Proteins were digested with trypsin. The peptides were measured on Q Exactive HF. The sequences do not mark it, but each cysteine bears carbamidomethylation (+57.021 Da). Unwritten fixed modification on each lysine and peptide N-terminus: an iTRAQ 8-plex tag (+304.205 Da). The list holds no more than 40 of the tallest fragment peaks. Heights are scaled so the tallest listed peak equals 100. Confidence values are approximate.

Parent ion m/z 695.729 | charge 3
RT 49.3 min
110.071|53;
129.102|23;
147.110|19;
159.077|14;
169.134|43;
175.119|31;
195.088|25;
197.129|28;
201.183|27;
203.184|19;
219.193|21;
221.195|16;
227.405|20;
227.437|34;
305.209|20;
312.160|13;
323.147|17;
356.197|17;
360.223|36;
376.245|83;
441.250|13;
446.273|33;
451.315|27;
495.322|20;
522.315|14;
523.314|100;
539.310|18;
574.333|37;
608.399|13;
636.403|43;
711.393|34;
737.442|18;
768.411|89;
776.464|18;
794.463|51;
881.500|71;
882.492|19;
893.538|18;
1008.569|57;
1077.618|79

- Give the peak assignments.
  175.119 y1; 446.273 y4; 574.333 y5; 711.393 y6; 356.197 y6(2+); 768.411 y7; 881.500 y8; 441.250 y8(2+); 1077.618 y10; 539.310 y10(2+); 376.245 b1; 523.314 b2; 636.403 b3; 737.442 b4; 794.463 b5; 893.538 b6; 1008.569 b7; 776.464 b5-H2O; 495.322 a2; 608.399 a3; 159.077 internal TG; 169.134 internal PV-CO; 195.088 internal GH; 197.129 internal PV; 323.147 internal GHQ; 110.071 imm. H

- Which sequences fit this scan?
  AFLTGVDPVLGHQLSAR
Probability correct: 99%

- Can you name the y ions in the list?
  y1, y4, y5, y6, y7, y8 and y10.

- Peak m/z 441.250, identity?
  Assignment for m/z 441.250: y8(2+), i.e. the last 8 residues (LGHQLSAR), charge 2+.

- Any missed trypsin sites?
  None.

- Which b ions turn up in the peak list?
  b1, b2, b3, b4, b5, b6 and b7.